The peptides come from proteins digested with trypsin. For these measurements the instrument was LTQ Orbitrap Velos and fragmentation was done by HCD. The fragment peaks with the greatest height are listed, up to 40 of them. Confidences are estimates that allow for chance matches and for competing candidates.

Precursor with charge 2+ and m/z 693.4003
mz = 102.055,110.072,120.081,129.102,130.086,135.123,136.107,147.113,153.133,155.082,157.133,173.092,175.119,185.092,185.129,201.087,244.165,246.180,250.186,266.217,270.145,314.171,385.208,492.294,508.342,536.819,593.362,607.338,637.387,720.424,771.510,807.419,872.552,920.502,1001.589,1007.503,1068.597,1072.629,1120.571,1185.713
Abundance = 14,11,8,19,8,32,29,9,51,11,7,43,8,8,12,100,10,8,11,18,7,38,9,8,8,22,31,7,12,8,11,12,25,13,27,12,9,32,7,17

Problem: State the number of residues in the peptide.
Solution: Length: 12 residues.

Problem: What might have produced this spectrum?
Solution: AELAETK(+6.02)EELIK(+6.02)
Certainty: 99%
Lower-ranked matches: none

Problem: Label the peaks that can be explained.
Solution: 102.055 imm(E); 135.123 y1-18; 136.107 y1-17; 153.133 y1; 157.133 internal-LA-28; 173.092 a2; 185.129 internal-LA; 201.087 b2; 266.217 y2; 314.171 b3; 385.208 b4; 492.294 y8-18^2+; 508.342 y4; 536.819 y9^2+; 593.362 y10^2+; 637.387 y5; 872.552 y7; 1001.589 y8; 1007.503 b9; 1072.629 y9; 1185.713 y10

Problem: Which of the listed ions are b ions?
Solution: b2, b3, b4 and b9.

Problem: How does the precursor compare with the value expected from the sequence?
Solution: Error in ppm: +0.6 (calculated m/z 693.3999).

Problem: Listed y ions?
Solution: y1, y2, y4, y5, y7, y8, y9 and y10.